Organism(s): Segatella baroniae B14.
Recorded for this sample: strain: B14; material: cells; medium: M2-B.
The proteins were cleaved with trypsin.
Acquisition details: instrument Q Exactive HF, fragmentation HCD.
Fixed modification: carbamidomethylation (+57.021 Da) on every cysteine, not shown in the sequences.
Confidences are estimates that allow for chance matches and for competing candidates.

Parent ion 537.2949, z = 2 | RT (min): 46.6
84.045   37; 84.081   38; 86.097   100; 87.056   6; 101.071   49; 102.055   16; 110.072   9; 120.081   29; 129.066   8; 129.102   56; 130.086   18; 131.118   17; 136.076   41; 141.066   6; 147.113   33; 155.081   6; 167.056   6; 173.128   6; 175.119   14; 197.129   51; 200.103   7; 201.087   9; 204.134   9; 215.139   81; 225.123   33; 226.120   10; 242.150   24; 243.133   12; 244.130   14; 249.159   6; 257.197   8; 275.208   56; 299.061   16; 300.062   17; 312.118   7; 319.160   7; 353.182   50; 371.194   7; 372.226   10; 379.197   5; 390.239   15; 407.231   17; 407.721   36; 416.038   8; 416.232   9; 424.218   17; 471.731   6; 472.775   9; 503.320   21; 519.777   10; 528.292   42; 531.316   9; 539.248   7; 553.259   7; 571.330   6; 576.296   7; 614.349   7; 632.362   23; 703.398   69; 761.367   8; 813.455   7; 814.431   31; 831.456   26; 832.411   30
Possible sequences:
1. ELQAELDKK, probability 0.99
Chemical formula: C46H80N12O17
Calculated monoisotopic mass: 1072.5764 Da
Precursor error: -1.1 ppm
Explained intensity: 73%
Bond coverage: 8 of 8
Species: Segatella baroniae
Cleavage: one end was not made by the enzyme
Fragment assignments: y1 147.11, y2 275.21, y3 390.24, y4 503.32, y5 632.36, y6 703.40, y7 831.46, y7^2+ 416.23, y8^2+ 472.78, b2 243.13, b3 371.19, y1-H2O 129.10, y1-NH3 130.09, y2-H2O 257.20, y3-H2O 372.23, y5-H2O 614.35, y7-H2O 813.46, y7-NH3 814.43, y7-H2O^2+ 407.23, y7-NH3^2+ 407.72, b2-H2O 225.12, b3-H2O 353.18, b4-H2O 424.22, b5-H2O 553.26, a1 102.06, a2 215.14, prec-H2O^2+ 528.29, internal-QA 200.10, internal-AE 201.09, internal-LQ 242.15, internal-DK 244.13, imm. E-H2O 84.05, imm. K-NH3 84.08, imm. L/I 86.10, imm. Q 101.07